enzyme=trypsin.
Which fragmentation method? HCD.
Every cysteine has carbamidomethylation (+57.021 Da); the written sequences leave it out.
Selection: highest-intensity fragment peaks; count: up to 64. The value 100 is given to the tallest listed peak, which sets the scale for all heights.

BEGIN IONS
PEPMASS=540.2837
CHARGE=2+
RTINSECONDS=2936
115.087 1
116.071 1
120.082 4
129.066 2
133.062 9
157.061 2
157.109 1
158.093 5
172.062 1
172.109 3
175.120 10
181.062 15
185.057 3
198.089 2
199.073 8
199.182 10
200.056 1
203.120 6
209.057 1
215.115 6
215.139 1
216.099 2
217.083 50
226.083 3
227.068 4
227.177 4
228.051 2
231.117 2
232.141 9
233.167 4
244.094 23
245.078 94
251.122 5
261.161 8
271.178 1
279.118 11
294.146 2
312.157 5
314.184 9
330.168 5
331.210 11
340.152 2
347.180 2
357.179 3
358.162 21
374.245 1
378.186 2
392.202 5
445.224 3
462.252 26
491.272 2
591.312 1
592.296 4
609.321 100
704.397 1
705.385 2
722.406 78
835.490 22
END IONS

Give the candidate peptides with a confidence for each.
1) DQ[Deamidated]IIFMVGR (prob. 99%)

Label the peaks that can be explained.
mz,ion
120.08,imm F
157.11,y1-H2O
158.09,y1-NH3
175.12,y1
199.18,int. II-CO
203.12,int. MV-CO
215.12,y2-NH3
217.08,a2
227.07,b2-H2O
227.18,int. II
228.05,b2-NH3
231.12,int. MV
232.14,y2
233.17,int. IF-CO
245.08,b2
251.12,int. FM-CO
261.16,int. IF
279.12,int. FM
314.18,y3-NH3
330.17,a3
331.21,y3
340.15,b3-H2O
358.16,b3
374.25,int. IIF
378.19,int. FMV
392.20,int. IFM
445.22,y4-NH3
462.25,y4
491.27,int. IFMV
592.30,y5-NH3
609.32,y5
705.39,y6-NH3
722.41,y6
835.49,y7